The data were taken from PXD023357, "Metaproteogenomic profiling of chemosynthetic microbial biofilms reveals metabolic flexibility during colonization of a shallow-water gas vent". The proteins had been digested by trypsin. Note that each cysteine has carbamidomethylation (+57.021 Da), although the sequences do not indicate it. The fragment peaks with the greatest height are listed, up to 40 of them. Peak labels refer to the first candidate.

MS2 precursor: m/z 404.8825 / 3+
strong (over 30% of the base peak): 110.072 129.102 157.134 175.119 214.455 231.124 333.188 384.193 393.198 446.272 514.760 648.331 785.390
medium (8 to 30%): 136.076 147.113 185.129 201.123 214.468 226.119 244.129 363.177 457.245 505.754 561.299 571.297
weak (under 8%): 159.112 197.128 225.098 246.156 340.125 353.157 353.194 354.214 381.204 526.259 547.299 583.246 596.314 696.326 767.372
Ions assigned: 175.119 is y1 | 246.156 is y2 | 333.188 is y3 | 446.272 is y4 | 561.299 is y5 | 648.331 is y6 | 785.390 is y7 | 393.198 is y7^2 | 457.245 is y8^2 | 514.760 is y9^2 | 571.297 is y10^2 | 381.204 is y10^3 | 185.129 is b2 | 767.372 is b7 | 505.754 is y9-H2O^2 | 547.299 is b5-H2O | 157.134 is a2 | 201.123 is int(LS) | 225.098 is int(HS) | 244.129 is int(DK) | 340.125 is int(HSD) | 353.194 is int(KHS) | 110.072 is imm(H)
Assignment: ALDKHSDLSAR (99%)
Modifications: none; Mass error: -0.1 ppm; Precursor neutral mass: 1211.626 Da; Order taken from the database: none